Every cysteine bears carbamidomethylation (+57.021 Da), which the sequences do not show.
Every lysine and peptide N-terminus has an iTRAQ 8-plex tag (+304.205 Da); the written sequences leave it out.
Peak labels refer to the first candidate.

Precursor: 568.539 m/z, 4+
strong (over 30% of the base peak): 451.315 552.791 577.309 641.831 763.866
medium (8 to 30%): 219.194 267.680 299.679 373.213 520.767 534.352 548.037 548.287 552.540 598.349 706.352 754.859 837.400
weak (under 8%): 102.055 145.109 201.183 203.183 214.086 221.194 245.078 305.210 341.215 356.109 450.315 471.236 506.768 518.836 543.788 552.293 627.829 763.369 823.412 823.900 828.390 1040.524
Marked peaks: Imm-E at 102.055; internal-ED at 245.078; y2-CH4SO^2 at 267.680; y2^2 at 299.679; intact tag at 305.210; y3-CH4SO^2 at 341.215; y3^2 at 373.213; y1 at 451.315; b5^2 at 471.236; b6^2 at 520.767; y2-CH4SO at 534.352; prec-CH4SO^4 at 552.540; prec-CH4SO^4 isotope at 552.791; b7^2 at 577.309; y2 at 598.349; b8^2 at 641.831; b9^2 at 706.352; b10-H2O^2 at 754.859; b10^2 at 763.866; b11-H2O^2 at 828.390; b11^2 at 837.400; b6 at 1040.524
Best candidate: SDRDYVLEEDFM[+15.9949]K [99%]
Share of listed intensity explained: 84% | Cleavages seen: 8 of 12 | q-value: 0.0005 | Order not shown by the fragments: S1-Y5

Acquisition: organism=Phaeodactylum tricornutum. Conditions of this sample: material: cells. The proteins underwent trypsin digestion. Instrument of acquisition: LTQ Orbitrap Velos.